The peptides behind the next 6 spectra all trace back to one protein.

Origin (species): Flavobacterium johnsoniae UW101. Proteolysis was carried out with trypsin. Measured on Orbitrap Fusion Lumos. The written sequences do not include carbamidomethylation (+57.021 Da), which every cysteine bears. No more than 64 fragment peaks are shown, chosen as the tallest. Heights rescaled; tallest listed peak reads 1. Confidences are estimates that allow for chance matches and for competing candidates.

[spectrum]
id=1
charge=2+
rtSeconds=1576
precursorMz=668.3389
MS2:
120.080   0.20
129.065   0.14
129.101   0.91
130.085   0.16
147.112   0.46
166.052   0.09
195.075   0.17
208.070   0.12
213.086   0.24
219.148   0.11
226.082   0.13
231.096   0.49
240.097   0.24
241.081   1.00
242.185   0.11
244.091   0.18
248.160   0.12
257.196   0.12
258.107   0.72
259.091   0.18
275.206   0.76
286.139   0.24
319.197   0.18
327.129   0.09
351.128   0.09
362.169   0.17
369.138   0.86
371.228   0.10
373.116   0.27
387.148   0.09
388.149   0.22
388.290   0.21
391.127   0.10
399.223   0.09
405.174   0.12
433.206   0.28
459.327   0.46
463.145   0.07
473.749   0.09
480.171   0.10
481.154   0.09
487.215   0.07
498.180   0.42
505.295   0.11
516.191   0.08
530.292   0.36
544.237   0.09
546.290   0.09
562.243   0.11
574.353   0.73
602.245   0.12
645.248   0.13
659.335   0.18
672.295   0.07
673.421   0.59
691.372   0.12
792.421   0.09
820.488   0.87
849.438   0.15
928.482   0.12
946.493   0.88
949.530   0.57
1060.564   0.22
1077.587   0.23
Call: EEQEFVDAIKK [99%]
Assignments: F immonium at 120.080, y1-H2O at 129.101, y1-NH3 at 130.085, y1 at 147.112, a2 at 231.096, int EQ-H2O at 240.097, b2-H2O at 241.081, int IK at 242.185, y2-H2O at 257.196, int EQ at 258.107, b2 at 259.091, y2 at 275.206, int VDA at 286.139, int FVD at 362.169, b3-H2O at 369.138, b3 at 387.148, y3 at 388.290, int VDAI at 399.223, int QEF at 405.174, int FVDA at 433.206, y4 at 459.327, b4-H2O at 498.180, b4 at 516.191, y9-H2O++ at 530.292, y5 at 574.353, b5-H2O at 645.248, parent-H2O++ at 659.335, y6 at 673.421, y7 at 820.488, y8 at 949.530, y9-NH3 at 1060.564, y9 at 1077.587

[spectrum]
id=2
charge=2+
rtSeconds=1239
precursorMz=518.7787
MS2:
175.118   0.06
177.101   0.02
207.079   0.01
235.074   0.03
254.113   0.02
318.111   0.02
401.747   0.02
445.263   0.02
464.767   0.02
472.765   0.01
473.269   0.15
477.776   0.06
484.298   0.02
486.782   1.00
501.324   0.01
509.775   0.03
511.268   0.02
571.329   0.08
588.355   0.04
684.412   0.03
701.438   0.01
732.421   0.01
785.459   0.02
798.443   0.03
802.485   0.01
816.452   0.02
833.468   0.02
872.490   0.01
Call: M[Oxidation]STISGLRR [99%]
Assignments: y1 at 175.118, a2 at 207.079, b2 at 235.074, b3-H2O at 318.111, y7++ at 401.747, y8++ at 445.263, y4-NH3 at 484.298, parent-CH4SO++ at 486.782, y4 at 501.324, parent-H2O++ at 509.775, y5-NH3 at 571.329, y5 at 588.355, y6-NH3 at 684.412, y6 at 701.438, y7-NH3 at 785.459, b8-CH4SO at 798.443, y7 at 802.485, y8-NH3 at 872.490

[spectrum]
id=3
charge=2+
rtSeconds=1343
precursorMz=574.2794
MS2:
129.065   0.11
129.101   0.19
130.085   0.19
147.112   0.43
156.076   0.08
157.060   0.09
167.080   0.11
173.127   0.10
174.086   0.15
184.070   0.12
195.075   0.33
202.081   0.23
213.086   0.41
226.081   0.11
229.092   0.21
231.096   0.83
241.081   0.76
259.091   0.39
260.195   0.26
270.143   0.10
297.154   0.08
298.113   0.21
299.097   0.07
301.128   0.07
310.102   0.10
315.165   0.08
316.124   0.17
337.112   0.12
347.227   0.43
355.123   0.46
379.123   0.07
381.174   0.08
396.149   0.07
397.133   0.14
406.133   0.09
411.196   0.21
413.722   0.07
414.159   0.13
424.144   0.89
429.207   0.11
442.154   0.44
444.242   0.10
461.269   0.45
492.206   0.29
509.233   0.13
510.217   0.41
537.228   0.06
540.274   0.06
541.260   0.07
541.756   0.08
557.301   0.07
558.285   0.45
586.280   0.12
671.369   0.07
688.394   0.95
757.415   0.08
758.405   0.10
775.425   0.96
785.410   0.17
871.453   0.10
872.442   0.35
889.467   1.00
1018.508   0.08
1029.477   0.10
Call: EENSINNSLK [99%]
Assignments: y1-H2O at 129.101, y1-NH3 at 130.085, y1 at 147.112, int NS-CO at 174.086, int NS-H2O at 184.070, int NS at 202.081, int NN at 229.092, a2 at 231.096, b2-H2O at 241.081, b2 at 259.091, y2 at 260.195, int NSI-H2O at 297.154, int NNS-H2O at 298.113, int NSI at 315.165, int NNS at 316.124, y3 at 347.227, b3-H2O at 355.123, int NSIN at 429.207, b4-H2O at 442.154, y4-NH3 at 444.242, y4 at 461.269, y5-H2O at 557.301, y5-NH3 at 558.285, y6-NH3 at 671.369, y6 at 688.394, y7-H2O at 757.415, y7-NH3 at 758.405, y7 at 775.425, y8-H2O at 871.453, y8-NH3 at 872.442, y8 at 889.467, y9 at 1018.508

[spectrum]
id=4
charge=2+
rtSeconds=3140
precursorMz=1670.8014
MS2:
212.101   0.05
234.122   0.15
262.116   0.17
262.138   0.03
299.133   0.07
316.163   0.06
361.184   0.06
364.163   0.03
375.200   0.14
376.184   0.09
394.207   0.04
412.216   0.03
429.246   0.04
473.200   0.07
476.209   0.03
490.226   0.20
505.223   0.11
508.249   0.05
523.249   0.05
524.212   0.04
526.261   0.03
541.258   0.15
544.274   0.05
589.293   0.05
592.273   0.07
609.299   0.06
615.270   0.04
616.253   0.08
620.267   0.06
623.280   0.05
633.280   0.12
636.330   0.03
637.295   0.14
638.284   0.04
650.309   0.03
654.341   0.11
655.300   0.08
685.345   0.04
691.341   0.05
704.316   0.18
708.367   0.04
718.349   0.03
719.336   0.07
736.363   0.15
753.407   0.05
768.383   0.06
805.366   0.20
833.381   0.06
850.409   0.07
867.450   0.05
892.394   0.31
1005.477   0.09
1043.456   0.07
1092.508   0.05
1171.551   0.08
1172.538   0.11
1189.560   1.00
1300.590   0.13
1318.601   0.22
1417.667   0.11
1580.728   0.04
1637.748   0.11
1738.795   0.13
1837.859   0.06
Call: NFLDFVNPNSLEIVTGYVEPSLSTAQNEDK [99%]
Assignments: int NP at 212.101, a2 at 234.122, b2 at 262.116, y2 at 262.138, int PNS at 299.133, int FVN at 361.184, b3 at 375.200, int FLD at 376.184, int PNSL at 412.216, b4-NH3 at 473.200, int DFVN at 476.209, b4 at 490.226, y4 at 505.223, int FLDF at 523.249, int PNSLE at 541.258, a5 at 609.299, y5-H2O at 615.270, y5-NH3 at 616.253, b5-NH3 at 620.267, y5 at 633.280, b5 at 637.295, int PNSLEI at 654.341, y6 at 704.316, a6 at 708.367, b6-H2O at 718.349, b6-NH3 at 719.336, b6 at 736.363, y7 at 805.366, b7-NH3 at 833.381, b7 at 850.409, y8 at 892.394, y9 at 1005.477, y10 at 1092.508, y11-H2O at 1171.551, y11-NH3 at 1172.538, y11 at 1189.560, y12-H2O at 1300.590, y12 at 1318.601, y13 at 1417.667, y14 at 1580.728, y15 at 1637.748, y16 at 1738.795, y17 at 1837.859

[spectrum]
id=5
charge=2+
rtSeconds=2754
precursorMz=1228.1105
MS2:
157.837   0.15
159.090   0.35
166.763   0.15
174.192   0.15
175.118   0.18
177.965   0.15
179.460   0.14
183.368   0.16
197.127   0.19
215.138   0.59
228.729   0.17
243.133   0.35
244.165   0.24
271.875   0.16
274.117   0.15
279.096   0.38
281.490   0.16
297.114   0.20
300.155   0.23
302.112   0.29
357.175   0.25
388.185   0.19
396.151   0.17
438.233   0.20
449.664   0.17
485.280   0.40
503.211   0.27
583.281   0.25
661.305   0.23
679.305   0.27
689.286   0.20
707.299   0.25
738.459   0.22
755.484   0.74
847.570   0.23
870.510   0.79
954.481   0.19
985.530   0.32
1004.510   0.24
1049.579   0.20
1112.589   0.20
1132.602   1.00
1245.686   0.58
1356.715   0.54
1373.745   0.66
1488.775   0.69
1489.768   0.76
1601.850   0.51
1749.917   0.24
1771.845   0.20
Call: ELYDWFLDQIFDDNKLRPK [99%]
Assignments: W immonium at 159.090, a2 at 215.138, b2 at 243.133, y2 at 244.165, int DW-CO at 274.117, int YD at 279.096, int DW at 302.112, int LDQ at 357.175, b3-H2O at 388.185, b4-H2O at 503.211, a5 at 679.305, b5-H2O at 689.286, b5 at 707.299, y6-NH3 at 738.459, y6 at 755.484, y7 at 870.510, y8 at 985.530, y9 at 1132.602, y10 at 1245.686, y11-NH3 at 1356.715, y11 at 1373.745, y12 at 1488.775, y12 13C at 1489.768, y13 at 1601.850

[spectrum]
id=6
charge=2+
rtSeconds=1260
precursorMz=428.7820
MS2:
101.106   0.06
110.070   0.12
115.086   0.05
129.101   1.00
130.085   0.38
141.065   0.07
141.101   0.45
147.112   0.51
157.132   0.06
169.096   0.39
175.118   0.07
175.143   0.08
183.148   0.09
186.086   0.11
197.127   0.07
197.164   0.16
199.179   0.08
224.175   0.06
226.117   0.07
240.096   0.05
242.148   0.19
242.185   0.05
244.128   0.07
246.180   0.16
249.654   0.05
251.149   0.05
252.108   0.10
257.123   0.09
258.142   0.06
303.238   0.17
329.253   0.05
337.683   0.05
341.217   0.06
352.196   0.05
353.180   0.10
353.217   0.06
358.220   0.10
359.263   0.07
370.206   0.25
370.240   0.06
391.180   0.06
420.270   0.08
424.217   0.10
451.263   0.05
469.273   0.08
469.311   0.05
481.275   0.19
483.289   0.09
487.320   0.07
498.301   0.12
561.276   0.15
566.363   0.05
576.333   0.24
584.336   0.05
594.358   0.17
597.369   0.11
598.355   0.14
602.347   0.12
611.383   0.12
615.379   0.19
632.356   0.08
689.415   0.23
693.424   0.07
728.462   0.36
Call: KLQQLVK [99%]
Assignments: a1 at 101.106, y1-H2O at 129.101, y1-NH3 at 130.085, y1 at 147.112, b2-H2O at 224.175, b2 at 242.185, y2 at 246.180, b4++ at 249.654, int QLV at 341.217, b3-NH3 at 353.217, y3 at 359.263, int LQQ at 370.206, b3 at 370.240, parent-NH3++ at 420.270, int QQLV at 469.273, y4-H2O at 469.311, b4-NH3 at 481.275, int LQQL at 483.289, y4 at 487.320, b4 at 498.301, b5-NH3 at 594.358, y5-NH3 at 598.355, b5 at 611.383, y5 at 615.379, b6-NH3 at 693.424, y6 at 728.462

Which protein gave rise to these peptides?
Glutamine--tRNA ligase (Fjoh_1012, A5FL79).

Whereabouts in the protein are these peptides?
EEQEFVDAIKK (74-84), ELYDWFLDQIFDDNKLRPK (238-256), KLQQLVK (274-280), MSTISGLRR (292-300), NFLDFVNPNSLEIVTGYVEPSLSTAQNEDK (493-522), EENSINNSLK (561-570).

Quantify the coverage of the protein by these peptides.
Residues covered: 86; residues in the protein: 705; coverage: 12%.